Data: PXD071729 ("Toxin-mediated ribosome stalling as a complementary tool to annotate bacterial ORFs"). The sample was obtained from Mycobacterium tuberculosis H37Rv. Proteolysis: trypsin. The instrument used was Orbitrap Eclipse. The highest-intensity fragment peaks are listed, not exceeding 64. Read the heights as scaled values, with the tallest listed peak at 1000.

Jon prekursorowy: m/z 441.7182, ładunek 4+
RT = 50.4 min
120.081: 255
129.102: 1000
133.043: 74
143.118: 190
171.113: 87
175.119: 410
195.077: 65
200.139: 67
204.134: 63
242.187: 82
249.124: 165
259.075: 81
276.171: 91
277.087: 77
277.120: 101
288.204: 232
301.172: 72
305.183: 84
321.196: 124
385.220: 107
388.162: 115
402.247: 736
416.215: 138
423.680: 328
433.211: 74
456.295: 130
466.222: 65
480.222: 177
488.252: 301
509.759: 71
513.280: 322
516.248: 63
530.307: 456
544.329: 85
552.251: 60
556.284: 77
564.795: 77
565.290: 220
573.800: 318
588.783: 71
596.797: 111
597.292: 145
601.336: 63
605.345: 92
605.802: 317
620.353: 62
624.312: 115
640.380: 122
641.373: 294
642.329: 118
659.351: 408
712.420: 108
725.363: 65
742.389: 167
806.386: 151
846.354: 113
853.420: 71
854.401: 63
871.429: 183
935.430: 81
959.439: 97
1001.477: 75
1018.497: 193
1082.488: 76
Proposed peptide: DAAHNHEALLC(cam)VQTGK - 0.90
Formula: C73H118N24O25S; Mass error: +0.9 ppm; Explained intensity: 21%; Bond coverage: 5 of 15; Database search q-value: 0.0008; Species: Mycobacterium tuberculosis; Neutral mass: 1762.844 Da
Fragment assignments: 204.134 y2, 305.183 y3, 388.162 b7 2+, 846.354 b8, 423.680 b8 2+, 959.439 b9, 480.222 b9 2+, 129.102 y1-H2O, 416.215 y4-NH3, 133.043 imm(C(cam))
Probably mixed in: IKFEM(ox)EQNLR (3+, m/z 441.90): 175.119 y1, 242.187 b2, 288.204 y2, 402.247 y3, 530.307 y4, 659.351 y5, 806.386 y6, 935.430 y7